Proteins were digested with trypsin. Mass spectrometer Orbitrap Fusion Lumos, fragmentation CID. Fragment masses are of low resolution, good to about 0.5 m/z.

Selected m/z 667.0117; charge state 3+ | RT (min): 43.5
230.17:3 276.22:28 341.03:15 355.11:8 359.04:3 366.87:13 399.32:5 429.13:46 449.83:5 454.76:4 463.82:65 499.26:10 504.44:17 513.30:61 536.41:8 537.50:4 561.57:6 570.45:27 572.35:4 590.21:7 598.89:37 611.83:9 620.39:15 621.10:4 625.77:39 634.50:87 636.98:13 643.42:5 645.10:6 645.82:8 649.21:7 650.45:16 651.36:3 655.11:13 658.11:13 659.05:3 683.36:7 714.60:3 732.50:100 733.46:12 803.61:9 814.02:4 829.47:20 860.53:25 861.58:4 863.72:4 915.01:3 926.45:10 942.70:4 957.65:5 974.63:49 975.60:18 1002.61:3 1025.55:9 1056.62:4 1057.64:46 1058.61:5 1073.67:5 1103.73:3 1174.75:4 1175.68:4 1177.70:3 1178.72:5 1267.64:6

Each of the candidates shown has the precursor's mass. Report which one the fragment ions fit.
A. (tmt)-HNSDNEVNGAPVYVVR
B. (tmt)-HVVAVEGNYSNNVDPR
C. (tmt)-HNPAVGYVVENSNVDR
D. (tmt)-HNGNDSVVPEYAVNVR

A = (tmt)-HNSDNEVNGAPVYVVR.

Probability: 0.99
Assigned peaks:
- 366.87: y_6^2
- 399.32: b_5^2
- 463.82: b_6^2
- 504.44: b_7-H2O^2
- 513.30: b_7^2
- 536.41: y_4
- 570.45: b_8^2
- 598.89: b_9^2
- 625.77: b_10-NH3^2 or b_10-H2O^2
- 634.50: b_10^2
- 683.36: b_4
- 732.50: y_6
- 733.46: y_6 iso1
- 803.61: y_7
- 814.02: b_13^2
- 860.53: y_8
- 861.58: y_8 iso1
- 926.45: b_6
- 974.63: y_9
- 975.60: y_9 iso1
- 1025.55: b_7
- 1056.62: y_10-NH3
- 1073.67: y_10
- 1267.64: b_10